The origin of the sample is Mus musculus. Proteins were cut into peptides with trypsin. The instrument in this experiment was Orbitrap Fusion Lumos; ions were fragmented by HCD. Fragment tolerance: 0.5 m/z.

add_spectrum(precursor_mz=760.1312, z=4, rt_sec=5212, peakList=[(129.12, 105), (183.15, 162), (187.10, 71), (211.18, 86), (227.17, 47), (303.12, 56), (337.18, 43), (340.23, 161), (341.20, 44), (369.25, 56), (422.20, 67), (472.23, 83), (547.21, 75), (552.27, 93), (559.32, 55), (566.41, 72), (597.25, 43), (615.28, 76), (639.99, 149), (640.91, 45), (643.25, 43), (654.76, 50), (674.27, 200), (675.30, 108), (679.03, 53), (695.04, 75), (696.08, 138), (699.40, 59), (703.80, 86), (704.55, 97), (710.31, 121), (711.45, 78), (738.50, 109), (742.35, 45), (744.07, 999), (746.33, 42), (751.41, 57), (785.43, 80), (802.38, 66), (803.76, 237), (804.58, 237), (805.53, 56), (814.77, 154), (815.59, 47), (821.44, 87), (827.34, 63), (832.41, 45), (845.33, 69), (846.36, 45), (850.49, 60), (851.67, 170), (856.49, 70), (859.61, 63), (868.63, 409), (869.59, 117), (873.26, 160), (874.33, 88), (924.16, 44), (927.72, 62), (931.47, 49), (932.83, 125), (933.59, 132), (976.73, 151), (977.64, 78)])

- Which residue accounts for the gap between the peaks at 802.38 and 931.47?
  The observed gap, 129.09, agrees with the residue mass of glutamate (E), 129.04.

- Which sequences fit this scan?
  MKLVSPETEASEESLQFSLEKPTTAER (firm, 99%)

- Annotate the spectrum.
  472.23 b4, 639.99 y11 2+, 674.27 y6, 675.30 y6 M+1, 703.80 y12 2+, 802.38 y7, 803.76 y14 2+, 868.63 y15 2+, 931.47 y8, 932.83 y16 2+, 976.73 y17 2+